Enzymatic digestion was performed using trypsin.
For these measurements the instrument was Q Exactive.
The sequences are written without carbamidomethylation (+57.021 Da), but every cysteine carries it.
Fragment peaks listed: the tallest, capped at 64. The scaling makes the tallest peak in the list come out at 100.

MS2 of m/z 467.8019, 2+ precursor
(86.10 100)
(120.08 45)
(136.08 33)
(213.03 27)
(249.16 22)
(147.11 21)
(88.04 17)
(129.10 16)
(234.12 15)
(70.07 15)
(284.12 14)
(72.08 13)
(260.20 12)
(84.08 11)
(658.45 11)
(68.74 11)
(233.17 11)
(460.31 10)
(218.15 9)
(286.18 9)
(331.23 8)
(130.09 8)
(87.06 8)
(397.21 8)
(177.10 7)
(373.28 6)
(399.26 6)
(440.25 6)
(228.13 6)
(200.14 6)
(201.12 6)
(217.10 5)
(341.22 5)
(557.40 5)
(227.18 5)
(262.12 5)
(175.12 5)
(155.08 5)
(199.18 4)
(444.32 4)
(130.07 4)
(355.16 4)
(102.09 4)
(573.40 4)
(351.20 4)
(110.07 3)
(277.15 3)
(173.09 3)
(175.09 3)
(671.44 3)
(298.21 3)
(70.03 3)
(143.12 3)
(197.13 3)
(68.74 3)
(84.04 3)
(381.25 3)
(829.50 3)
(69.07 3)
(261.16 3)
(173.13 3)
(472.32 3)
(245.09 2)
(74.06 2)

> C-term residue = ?
Residue: lysine (K).

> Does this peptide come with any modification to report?
No, nothing to report.

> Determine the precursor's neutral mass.
The m/z less the proton mass (1.00728), all multiplied by 2, is 933.589 Da.

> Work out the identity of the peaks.
- immonium T, 74.06
- immonium K-NH3, 84.08
- immonium L/I, 86.10
- y1-H2O, 129.10
- y1-NH3, 130.09
- immonium Y, 136.08
- y1, 147.11
- a2, 249.16
- y2, 260.20
- b2, 277.15
- internal-TAI, 286.18
- internal-AIL, 298.21
- y3, 373.28
- internal-TAIL, 399.26
- y5, 557.40
- y6, 658.45

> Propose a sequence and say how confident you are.
IYTAILLK
P(correct): 0.99

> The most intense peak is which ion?
m/z 86.10 corresponds to immonium L/I, i.e. the immonium ion of leucine or isoleucine.